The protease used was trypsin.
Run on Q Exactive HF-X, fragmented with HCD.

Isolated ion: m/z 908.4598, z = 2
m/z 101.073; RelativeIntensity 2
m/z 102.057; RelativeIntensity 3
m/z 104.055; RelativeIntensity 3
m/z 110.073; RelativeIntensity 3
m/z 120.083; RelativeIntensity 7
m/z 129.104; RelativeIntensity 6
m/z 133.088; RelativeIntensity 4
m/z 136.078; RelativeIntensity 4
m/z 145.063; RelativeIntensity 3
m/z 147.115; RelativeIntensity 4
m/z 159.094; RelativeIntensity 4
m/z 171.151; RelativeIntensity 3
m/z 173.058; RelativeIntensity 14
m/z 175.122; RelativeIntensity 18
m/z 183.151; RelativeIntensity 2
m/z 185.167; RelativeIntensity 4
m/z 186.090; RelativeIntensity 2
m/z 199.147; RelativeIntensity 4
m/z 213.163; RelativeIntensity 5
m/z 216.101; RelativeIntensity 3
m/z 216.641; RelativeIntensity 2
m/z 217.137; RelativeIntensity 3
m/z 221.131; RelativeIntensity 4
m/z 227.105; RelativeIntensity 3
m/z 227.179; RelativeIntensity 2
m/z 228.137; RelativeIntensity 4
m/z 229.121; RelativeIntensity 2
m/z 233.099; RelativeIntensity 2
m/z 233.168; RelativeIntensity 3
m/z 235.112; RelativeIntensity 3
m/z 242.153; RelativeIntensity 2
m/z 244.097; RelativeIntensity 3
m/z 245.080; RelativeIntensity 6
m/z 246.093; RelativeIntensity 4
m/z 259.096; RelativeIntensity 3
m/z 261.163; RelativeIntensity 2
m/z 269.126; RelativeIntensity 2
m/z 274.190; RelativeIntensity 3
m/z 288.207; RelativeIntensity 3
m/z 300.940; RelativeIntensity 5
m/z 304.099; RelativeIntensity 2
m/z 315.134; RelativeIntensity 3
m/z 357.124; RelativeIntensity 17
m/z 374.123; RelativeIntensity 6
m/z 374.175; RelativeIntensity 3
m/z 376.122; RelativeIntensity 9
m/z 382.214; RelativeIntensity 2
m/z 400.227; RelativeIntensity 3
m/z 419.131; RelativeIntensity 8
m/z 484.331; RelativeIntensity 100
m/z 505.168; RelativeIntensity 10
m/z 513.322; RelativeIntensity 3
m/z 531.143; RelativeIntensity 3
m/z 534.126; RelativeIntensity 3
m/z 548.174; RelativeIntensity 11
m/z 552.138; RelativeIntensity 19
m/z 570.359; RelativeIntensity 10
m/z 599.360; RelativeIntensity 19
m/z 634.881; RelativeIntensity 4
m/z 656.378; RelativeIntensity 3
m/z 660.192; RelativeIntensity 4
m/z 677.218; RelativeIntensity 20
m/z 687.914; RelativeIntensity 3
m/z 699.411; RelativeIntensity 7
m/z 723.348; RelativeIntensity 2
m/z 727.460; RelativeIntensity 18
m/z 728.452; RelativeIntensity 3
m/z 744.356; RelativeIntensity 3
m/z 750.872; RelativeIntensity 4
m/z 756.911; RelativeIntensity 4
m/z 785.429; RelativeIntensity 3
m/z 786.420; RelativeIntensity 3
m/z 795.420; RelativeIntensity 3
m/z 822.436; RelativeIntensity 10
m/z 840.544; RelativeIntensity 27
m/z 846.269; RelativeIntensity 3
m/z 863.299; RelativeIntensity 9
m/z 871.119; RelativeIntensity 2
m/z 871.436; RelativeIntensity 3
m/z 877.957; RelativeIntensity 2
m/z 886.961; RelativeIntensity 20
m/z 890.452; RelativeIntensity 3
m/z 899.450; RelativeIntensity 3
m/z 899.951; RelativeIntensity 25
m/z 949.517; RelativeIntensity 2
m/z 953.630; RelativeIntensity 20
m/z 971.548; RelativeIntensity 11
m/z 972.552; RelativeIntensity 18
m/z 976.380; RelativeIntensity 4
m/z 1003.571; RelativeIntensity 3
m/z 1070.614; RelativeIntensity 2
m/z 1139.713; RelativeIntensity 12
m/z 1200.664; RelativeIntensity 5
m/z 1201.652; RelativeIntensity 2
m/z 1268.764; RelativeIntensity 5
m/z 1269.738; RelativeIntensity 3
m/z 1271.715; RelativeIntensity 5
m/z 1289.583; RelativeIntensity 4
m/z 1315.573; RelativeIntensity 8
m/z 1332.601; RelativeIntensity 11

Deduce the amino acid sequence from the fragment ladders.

Taking the precursor at m/z 908.4598 with its charge of 2+, we get a neutral mass of 1814.905 Da.

With water plus a proton (19.018) as the starting point, the y ladder from the C-terminus reads:
y1 175.122: +156.104 = R
y2 274.190: +99.068 = V
y4 484.331: +210.141 = a gap that fits L/I + P (order open)
y5 599.360: +115.029 = D
y6 727.460: +128.100 = K
y7 840.544: +113.084 = L/I
y8 953.630: +113.086 = L/I
y9 1139.713: +186.083 = W
y10 1268.764: +129.051 = E
Final y -> MH+: 547.15 = a gap that this step does not resolve

b ladder, starting at 1.007 for a proton, read from the N-terminus:
b(n) 173.058: +172.051 = a gap that fits D + G (order open)
b(n) 304.099: +131.041 = M
b(n) 419.131: +115.032 = D
b(n) 548.174: +129.043 = E
b(n) 677.218: +129.044 = E
b(n) 863.299: +186.081 = W
b(n) 976.380: +113.081 = L/I
b(n) 1332.601: +356.221 = a gap that this step does not resolve

Sequence with mass gaps: (172.051 Da)MDEEWLLKD(210.141 Da)VR. L stands for leucine or isoleucine, which have the same mass.

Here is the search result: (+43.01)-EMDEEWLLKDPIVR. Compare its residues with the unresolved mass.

(+43.01)-E accounts for the 172.051 gap (calc. 172.048).
PI accounts for the 210.141 gap (calc. 210.137).
The peptide's calculated mass is 1814.887 Da.

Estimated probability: 0.90
Marked peaks: y4 484.331, y7 840.544, prec-NH3^2+ 899.951, b5 677.218, y8 953.630, y5 599.360, y6 727.460, y1 175.122, b1 173.058, y9 1139.713, b4 548.174, b10 1332.601, int(MDEE) 505.168, y13^2+ 822.436, y9^2+ 570.359, b6 863.299, int(MDE) 376.122, b10-NH3 1315.573, b3 419.131, y11^2+ 699.411, int(DE) 245.080, int(DEE) 374.123, y10 1268.764, int(IV) 213.163, y12^2+ 756.911, y10^2+ 634.881, int(IV-CO) 185.167, b7 976.380, immonium W 159.094, immonium M 104.055, int(EE) 259.096, y2 274.190, prec-H2O^2+ 899.450, a1 145.063, immonium E 102.057, b2 304.099, int(LL) 227.179